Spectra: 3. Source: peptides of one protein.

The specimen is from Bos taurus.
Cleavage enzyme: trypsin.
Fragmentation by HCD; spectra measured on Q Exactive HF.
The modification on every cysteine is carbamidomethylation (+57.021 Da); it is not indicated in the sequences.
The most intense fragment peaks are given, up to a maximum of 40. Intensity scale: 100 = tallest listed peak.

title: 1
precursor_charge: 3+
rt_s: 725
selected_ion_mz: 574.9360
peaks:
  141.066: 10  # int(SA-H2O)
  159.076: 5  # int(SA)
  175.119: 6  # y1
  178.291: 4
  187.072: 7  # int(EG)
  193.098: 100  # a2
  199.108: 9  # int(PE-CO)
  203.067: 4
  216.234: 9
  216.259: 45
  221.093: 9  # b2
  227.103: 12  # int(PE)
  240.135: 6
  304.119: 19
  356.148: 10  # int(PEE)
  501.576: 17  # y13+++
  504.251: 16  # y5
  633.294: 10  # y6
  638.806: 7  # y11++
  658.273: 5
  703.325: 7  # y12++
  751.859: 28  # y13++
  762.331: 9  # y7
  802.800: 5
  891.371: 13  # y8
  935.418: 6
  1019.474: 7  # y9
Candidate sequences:
#1 GYPEEKKEEEGSANR	0.99

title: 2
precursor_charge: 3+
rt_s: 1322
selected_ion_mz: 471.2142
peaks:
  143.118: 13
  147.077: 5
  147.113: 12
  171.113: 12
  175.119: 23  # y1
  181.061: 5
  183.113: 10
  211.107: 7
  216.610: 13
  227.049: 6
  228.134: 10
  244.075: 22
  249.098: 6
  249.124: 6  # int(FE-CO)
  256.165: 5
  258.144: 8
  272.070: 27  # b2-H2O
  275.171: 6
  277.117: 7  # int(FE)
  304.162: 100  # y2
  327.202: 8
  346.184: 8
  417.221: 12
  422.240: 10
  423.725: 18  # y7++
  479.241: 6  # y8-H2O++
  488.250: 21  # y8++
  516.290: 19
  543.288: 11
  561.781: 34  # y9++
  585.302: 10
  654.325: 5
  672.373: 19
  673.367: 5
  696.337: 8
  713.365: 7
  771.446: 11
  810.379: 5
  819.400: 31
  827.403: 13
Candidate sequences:
#1 ECFETLRGDER	0.99
Likely co-fragmented peptide: AVVGVVAGGGR, 2+, precursor 471.28. Ions: b2 171.113, b4 327.202, y4 346.184, y5 417.221, y6 516.290, y9 771.446

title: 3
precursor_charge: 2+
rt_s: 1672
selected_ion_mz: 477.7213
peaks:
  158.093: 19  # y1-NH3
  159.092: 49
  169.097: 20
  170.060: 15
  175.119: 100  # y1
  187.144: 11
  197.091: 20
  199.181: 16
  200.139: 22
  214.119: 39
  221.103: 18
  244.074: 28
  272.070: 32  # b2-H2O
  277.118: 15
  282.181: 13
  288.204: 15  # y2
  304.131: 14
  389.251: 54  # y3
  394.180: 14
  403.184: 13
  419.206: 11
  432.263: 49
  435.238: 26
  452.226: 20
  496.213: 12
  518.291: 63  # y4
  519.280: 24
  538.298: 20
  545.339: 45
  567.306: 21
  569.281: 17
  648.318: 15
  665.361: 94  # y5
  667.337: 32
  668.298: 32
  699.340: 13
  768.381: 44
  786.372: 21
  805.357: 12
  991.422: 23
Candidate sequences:
#1 ECFETLR	0.99

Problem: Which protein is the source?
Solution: Chromogranin-A (CHGA, P05059).

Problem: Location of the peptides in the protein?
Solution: ECFETLR (55-61), ECFETLRGDER (55-65), GYPEEKKEEEGSANR (405-419).

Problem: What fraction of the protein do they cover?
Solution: The protein has 449 residues and they cover 26 of them (6%).